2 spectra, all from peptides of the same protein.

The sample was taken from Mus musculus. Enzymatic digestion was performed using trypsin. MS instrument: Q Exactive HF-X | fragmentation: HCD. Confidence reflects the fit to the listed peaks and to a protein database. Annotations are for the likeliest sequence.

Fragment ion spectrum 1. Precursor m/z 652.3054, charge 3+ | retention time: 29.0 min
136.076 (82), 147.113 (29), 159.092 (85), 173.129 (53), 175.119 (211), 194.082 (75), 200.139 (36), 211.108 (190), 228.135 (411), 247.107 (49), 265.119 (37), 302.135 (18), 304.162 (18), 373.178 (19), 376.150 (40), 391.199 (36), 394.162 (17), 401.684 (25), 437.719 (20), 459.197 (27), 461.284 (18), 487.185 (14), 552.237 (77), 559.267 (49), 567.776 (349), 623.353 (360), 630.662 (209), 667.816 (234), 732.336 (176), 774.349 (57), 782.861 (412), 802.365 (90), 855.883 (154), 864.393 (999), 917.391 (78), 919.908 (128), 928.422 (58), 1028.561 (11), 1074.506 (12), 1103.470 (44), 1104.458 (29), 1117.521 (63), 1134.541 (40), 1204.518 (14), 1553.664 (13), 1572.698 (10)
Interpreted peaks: 175.119: y1 +R, 304.162: y2 +E, 437.719: y6++, 1134.541: y8 +PY, 567.776: y8++, 667.816: y10++ +AE, 732.336: y11++ +E, 782.861: y12++ +T, 864.393: y13++ +Y, 928.422: y14++ +Q, 228.135: b2 +VQ, 391.199: b3 +Y, 1117.521: y8-NH3, 559.267: y8-NH3++, 774.349: y12-NH3++, 855.883: y13-NH3++, 919.908: y14-NH3++, 211.108: b2-NH3, 200.139: a2, 247.107: internal YT-H2O, 265.119: internal YT, 302.135: internal TEA, 376.150: internal YTE-H2O, 394.162: internal YTE, 136.076: imm. Y
Top candidate: VQYTEAEPYHNYRER
P(correct): 0.99

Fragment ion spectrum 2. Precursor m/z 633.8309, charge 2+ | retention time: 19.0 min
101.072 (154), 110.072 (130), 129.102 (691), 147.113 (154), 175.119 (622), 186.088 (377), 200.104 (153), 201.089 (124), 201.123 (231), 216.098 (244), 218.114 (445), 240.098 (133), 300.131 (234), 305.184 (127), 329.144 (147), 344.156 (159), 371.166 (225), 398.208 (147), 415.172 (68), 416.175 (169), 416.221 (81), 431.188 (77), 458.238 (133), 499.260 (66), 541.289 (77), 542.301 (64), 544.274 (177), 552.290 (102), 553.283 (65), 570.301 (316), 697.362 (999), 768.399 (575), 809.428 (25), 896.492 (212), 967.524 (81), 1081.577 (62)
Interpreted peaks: 175.119: y1 +R, 458.238: y4 +PAD, 697.362: y7 +PAA, 768.399: y8 +A, 896.492: y9 +K, 967.524: y10 +A, 1081.577: y11 +N, 541.289: y11++, 186.088: b2 +GQ, 300.131: b3 +N, 371.166: b4 +A, 499.260: b5 +K, 570.301: b6 +A, 809.428: b9 +PAA, 344.156: y3-NH3, 552.290: b6-H2O, 542.301: a6, 101.072: imm. Q
Top candidate: GQNAKAPAAPADR
P(correct): 0.99

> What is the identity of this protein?
Zinc finger CCCH domain-containing protein 18 (Zc3h18, Q0P678).

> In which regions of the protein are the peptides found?
VQYTEAEPYHNYRER (386-400), GQNAKAPAAPADR (871-883).

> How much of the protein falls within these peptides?
28/948 residues (3%).